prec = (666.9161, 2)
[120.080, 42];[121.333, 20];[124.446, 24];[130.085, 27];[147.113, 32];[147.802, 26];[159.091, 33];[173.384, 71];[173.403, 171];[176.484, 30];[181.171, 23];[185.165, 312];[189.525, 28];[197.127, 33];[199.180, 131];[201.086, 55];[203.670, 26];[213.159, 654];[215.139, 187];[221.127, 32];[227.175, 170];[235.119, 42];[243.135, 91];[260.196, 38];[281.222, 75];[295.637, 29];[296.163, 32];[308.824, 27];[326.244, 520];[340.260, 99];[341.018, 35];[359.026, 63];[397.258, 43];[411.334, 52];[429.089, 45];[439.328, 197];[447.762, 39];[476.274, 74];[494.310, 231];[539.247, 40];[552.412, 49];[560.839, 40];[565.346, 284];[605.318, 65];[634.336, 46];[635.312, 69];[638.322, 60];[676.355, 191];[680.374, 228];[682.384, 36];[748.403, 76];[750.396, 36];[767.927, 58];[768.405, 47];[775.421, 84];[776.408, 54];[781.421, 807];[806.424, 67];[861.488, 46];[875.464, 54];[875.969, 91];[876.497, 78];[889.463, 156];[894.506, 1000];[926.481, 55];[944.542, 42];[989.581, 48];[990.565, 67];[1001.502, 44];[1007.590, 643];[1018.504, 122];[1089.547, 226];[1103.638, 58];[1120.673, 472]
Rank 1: LVILLTDAPHIK
Conf.: 0.99
Modifications: none | Chemical formula: C63H109N15O16 | Precursor mass error: -0.0 ppm | Intensity explained: 70% | Bond coverage: 10 of 11 | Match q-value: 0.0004 | Protein match: Lysine--tRNA ligase (lysS, A0A0D8FV51) | Location: 456-467 | Residues whose order the peaks leave open: L1-V2
Peaks accounted for: y1-NH3 = 130.09, y1 = 147.11, a2 = 185.17, internal LT-H2O = 197.13, internal IL-CO = 199.18, b2 = 213.16, internal LT = 215.14, internal IL = 227.18, internal PH = 235.12, y2 = 260.20, b3 = 326.24, internal ILL = 340.26, y3 = 397.26, a4 = 411.33, b4 = 439.33, y8^2+ = 447.76, y4 = 494.31, b5 = 552.41, y10^2+ = 560.84, y5 = 565.35, y6 = 680.37, y7 = 781.42, y8-H2O = 876.50, y8 = 894.51, y9-H2O = 989.58, y9-NH3 = 990.57, y9 = 1007.59, y10-NH3 = 1103.64, y10 = 1120.67
Likely co-fragmented peptide: ELAENVAESLEK/2 at m/z 666.34, with b2 = 243.14, y4 = 476.27, y5 = 605.32, y6 = 676.36, y7 = 775.42, y8 = 889.46, y9 = 1018.50, y10 = 1089.55

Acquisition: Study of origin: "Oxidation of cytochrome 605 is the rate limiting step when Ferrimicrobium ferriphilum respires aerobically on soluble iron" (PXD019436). Sample origin: Ferrimicrobium acidiphilum DSM 19497. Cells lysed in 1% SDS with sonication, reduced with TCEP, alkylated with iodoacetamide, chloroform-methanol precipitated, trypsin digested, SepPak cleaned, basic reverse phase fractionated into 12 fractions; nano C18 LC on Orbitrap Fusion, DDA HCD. Sample conditions: run type: fraction series; strain: DSM 19497; material: cells; fraction: basic reverse phase fraction 03. Enzymatic digestion was performed using trypsin. Spectra were acquired by HCD fragmentation; the instrument was Orbitrap Fusion.